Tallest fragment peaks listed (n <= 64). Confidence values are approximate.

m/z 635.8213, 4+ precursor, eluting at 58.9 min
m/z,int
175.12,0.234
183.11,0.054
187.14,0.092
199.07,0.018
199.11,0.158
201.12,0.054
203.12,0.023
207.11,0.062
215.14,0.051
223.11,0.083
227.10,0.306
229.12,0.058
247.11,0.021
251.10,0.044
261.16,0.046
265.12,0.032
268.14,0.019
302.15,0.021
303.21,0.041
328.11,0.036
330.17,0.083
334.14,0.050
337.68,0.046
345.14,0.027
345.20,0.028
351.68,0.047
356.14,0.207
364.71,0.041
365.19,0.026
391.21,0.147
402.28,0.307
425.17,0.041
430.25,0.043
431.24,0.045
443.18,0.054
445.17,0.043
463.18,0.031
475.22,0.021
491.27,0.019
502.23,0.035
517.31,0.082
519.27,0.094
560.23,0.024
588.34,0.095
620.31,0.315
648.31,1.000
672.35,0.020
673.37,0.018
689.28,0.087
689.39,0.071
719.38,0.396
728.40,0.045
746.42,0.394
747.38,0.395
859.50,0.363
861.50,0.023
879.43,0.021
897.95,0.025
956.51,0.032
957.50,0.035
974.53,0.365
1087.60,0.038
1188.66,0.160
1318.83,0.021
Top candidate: SFRQEVPEESYTIDLGTADVKR
Probability correct: 99%
Modifications: none
Formula: C110H174N30O39
Monoisotopic mass: 2539.2554 Da
Share of listed intensity explained: 88%
Bond coverage: 15 of 21
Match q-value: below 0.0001
Source protein: Pyruvate dehydrogenase E1 component subunit beta (pdhB, A0A0B6ARG6)
Protein positions: 179-200
Organism: Priestia megaterium
Assigned peaks: 175.12 = y(1); 187.14 = TI-CO internal; 199.11 = PE-CO internal; 201.12 = EV-CO internal; 207.11 = a(2); 215.14 = TI internal; 223.11 = SY-CO internal; 227.10 = PE internal; 229.12 = EV internal; 247.11 = YT-H2O internal; 251.10 = SY internal; 265.12 = YT internal; 303.21 = y(2); 330.17 = TID internal; 345.14 = GTAD internal; 345.20 = y(6)++; 356.14 = PEE internal; 364.71 = y(7)-H2O++; 365.19 = b(6)-H2O++; 391.21 = b(3); 402.28 = y(3); 430.25 = y(8)++; 443.18 = PEES internal; 491.27 = a(4); 517.31 = y(4); 519.27 = b(4); 588.34 = y(5); 620.31 = a(5); 648.31 = b(5); 689.39 = y(6); 719.38 = a(6); 728.40 = y(7)-H2O; 746.42 = y(7); 747.38 = b(6); 859.50 = y(8); 956.51 = y(9)-H2O; 957.50 = y(9)-NH3; 974.53 = y(9); 1087.60 = y(10); 1188.66 = y(11)

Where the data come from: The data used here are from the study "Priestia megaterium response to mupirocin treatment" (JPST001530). Sample from Priestia megaterium NBRC 15308 = ATCC 14581. Conditions of this sample: strain: NBRC 15308 (ATCC 14581). For digestion, trypsin was used. These spectra were measured on Q Exactive.